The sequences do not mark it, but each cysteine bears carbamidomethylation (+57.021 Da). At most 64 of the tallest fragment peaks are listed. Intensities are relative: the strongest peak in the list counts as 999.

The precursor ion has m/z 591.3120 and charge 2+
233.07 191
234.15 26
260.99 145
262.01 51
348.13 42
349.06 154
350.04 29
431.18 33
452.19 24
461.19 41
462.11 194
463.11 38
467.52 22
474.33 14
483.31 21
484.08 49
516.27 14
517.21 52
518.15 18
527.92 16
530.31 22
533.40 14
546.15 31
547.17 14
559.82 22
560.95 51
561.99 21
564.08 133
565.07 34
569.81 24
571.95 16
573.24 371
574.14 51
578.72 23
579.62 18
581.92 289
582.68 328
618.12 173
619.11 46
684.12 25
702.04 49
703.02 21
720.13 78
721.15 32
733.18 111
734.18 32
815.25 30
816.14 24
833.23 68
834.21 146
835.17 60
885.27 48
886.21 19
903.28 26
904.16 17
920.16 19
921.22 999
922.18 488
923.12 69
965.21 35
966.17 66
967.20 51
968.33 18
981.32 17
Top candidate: FISTDGVISSR 99%
Mods: none
Formula: C51H84N14O18
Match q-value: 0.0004
Protein: Glucose-methanol-choline oxidoreductase N-terminal domain-containing protein (KP509_10G018600, A0A8T2TWN7)
Position in protein: 112-122
Organism: Ceratopteris richardii
Precursor neutral mass: 1180.609 Da
Order taken from the database: F1-I2, G6-V7, S9-R11
Assignments:
921.22,y9
922.18,y9 M+1
581.92,p-H2O²⁺
462.11,y4
233.07,a2
618.12,y6
349.06,y3
834.21,y8
260.99,b2
564.08,b5
733.18,y7
720.13,b7
833.23,b8
835.17,y8 M+1
619.11,y6 M+1
348.13,b3
463.11,y4 M+1
565.07,b5 M+1
431.18,b4-H2O
734.18,y7 M+1
721.15,b7 M+1
546.15,b5-H2O
815.25,b8-H2O
350.04,y3 M+1
547.17,b5-H2O M+1

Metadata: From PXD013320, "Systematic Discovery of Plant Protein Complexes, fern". The sample was sourced from Ceratopteris richardii. Experimental condition: run type: fraction series; material: frond extract; extract: native extract, size exclusion chromatography. Digestion: trypsin. Measurements were performed with Orbitrap Fusion as the instrument. MS2 resolution: low (0.5 m/z tolerance).